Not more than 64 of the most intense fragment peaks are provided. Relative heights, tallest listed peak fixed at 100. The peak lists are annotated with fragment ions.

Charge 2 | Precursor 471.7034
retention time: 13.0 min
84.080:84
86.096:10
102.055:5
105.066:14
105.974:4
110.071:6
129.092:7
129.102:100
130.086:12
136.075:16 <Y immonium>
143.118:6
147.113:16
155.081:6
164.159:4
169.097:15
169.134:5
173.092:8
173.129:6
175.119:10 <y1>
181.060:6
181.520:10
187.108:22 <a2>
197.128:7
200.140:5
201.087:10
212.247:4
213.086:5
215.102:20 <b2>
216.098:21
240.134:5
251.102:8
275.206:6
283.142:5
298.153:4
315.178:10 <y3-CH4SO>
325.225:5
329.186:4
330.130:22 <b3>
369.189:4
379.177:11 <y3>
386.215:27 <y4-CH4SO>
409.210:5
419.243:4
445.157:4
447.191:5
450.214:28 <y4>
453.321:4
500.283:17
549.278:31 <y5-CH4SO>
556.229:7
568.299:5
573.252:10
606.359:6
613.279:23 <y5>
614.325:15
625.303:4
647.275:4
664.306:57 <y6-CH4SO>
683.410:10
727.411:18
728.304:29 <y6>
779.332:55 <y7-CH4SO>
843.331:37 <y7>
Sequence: VDDYAGM(ox)R (99%)
Elemental formula: C38H59N11O15S; Monoisotopic mass: 941.3913 Da; Bonds covered: 6 of 7; Observed mass: 941.392 Da; Order not fixed by the main ion series: G6-M7

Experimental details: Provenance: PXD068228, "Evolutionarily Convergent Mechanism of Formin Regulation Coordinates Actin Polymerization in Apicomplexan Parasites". The sample derives from Toxoplasma gondii ME49. The sample: strain: ME49; extract: in-gel tryptic digest. The proteins had been digested by trypsin. MS instrument: Orbitrap Eclipse.